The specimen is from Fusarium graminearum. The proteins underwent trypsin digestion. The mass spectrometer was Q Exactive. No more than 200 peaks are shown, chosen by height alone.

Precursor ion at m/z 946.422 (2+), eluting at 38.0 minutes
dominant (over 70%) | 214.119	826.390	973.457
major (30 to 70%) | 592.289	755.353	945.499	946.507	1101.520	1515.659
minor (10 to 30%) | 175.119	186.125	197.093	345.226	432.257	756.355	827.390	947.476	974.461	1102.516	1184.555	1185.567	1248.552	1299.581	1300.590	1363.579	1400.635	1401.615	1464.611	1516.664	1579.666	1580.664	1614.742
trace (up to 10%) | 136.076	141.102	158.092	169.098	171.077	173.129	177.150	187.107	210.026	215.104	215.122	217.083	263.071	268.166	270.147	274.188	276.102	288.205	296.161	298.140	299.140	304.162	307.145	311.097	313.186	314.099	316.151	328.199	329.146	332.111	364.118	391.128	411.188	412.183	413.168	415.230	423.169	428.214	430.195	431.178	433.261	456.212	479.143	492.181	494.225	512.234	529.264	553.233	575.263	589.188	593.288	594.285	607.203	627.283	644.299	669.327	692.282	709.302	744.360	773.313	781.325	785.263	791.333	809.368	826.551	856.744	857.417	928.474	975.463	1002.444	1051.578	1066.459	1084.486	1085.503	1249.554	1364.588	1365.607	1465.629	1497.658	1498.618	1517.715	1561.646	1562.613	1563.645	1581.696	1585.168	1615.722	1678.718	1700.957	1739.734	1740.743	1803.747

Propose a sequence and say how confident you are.
VNVDTDM(+15.99)QFAYC(+57.02)SGIR, very high, 99%

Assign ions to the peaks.
136.076 [immonium Y], 158.092 [y1-NH3], 175.119 [y1], 186.125 [a2], 187.107 [int(VD-CO)], 197.093 [b2-NH3], 214.119 [b2], 215.104 [int(VD)], 215.122 [b2 isotope], 217.083 [int(DT)], 263.071 [int(DM(+15.99))], 276.102 [int(M(+15.99)Q)], 288.205 [y2], 296.161 [b3-NH3], 298.140 [int(VDT-H2O)], 313.186 [b3], 314.099 [int(DTD-H2O)], 316.151 [int(VDT)], 328.199 [y3-NH3], 329.146 [int(NVD)], 332.111 [int(DTD)], 345.226 [y3], 364.118 [int(TDM(+15.99))], 391.128 [int(DM(+15.99)Q)], 411.188 [b4-NH3], 415.230 [y4-NH3], 423.169 [int(M(+15.99)QF)], 428.214 [b4], 430.195 [int(NVDT)], 431.178 [int(VDTD)], 432.257 [y4], 433.261 [y4 isotope], 479.143 [int(DTDM(+15.99))], 492.181 [int(TDM(+15.99)Q)], 512.234 [b5-NH3], 529.264 [b5], 575.263 [y5-NH3], 592.289 [y5], 593.288 [y5 isotope], 644.299 [b6], 755.353 [y6], 756.355 [y6 isotope], 773.313 [b7-H2O], 781.325 [y13-H2O++], 791.333 [b7], 809.368 [y7-NH3], 826.390 [y7], 827.390 [y7 isotope], 973.457 [y8], 974.461 [y8 isotope], 975.463 [y8 2nd isotope], 1066.459 [b9], 1084.486 [y9-NH3], 1101.520 [y9], 1102.516 [y9 isotope], 1184.555 [y10-CH4SO], 1185.567 [y10-CH4SO isotope], 1248.552 [y10], 1249.554 [y10 isotope], 1299.581 [y11-CH4SO], 1300.590 [y11-CH4SO isotope], 1363.579 [y11], 1364.588 [y11 isotope], 1400.635 [y12-CH4SO], 1464.611 [y12], 1515.659 [y13-CH4SO], 1516.664 [y13-CH4SO isotope], 1561.646 [y13-H2O], 1562.613 [y13-NH3], 1579.666 [y13], 1580.664 [y13 isotope], 1678.718 [y14]

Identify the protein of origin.
Fructose-bisphosphate aldolase (FUG_LOCUS55383, A0A2H3FZY5, Gibberella zeae), residues 287 to 302.